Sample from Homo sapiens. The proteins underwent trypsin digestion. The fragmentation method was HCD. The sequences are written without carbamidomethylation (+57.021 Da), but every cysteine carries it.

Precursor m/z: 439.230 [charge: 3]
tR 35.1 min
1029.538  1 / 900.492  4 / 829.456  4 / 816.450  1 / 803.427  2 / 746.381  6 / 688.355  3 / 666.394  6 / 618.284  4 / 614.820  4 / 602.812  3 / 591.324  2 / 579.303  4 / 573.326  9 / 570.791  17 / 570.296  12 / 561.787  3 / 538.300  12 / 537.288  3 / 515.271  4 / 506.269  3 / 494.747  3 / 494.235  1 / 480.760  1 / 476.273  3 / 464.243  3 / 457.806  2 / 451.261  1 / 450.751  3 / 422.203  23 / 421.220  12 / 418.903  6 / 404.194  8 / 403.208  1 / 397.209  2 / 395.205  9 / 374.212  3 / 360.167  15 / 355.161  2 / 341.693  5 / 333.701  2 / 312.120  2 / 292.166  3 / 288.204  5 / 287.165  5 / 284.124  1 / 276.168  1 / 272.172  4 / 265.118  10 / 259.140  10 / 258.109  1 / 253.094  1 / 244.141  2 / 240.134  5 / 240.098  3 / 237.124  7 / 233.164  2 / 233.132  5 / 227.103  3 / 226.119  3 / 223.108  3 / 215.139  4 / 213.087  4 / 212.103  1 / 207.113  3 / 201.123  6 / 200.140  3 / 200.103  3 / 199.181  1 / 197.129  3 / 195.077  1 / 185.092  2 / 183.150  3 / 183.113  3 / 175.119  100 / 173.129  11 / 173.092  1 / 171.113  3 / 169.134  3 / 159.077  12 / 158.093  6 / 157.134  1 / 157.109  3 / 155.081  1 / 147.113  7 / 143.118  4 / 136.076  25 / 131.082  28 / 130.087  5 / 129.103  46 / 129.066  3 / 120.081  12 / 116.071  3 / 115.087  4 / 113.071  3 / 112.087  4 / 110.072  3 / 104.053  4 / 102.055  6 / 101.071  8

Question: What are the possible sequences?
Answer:
* SAQEAYKSYIR, 0.90

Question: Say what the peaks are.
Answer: 175.119: y1; 131.082: a2; 136.076: imm. Y; 570.791: y9-17(2+); 570.296: y9-18(2+); 538.300: y4; 159.077: b2; 259.140: a3; 101.071: imm. Q; 102.055: imm. E; 666.394: y5; 158.093: y1-17; 288.204: y2; 579.303: y9(2+); 614.820: y10(2+); 515.271: y8(2+); 112.087: imm. R-17; 900.492: y7; 829.456: y6; 450.751: y7(2+); 200.103: int(AQ); 240.098: int(QE-18); 506.269: y8-18(2+); 292.166: int(YK); 157.109: y1-18; 333.701: y5(2+); 258.109: int(QE); 1029.538: y8

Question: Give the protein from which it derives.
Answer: ATP-dependent RNA helicase DDX18 (DDX18, Q9NVP1), residues 578 to 588.

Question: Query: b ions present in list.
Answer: b2.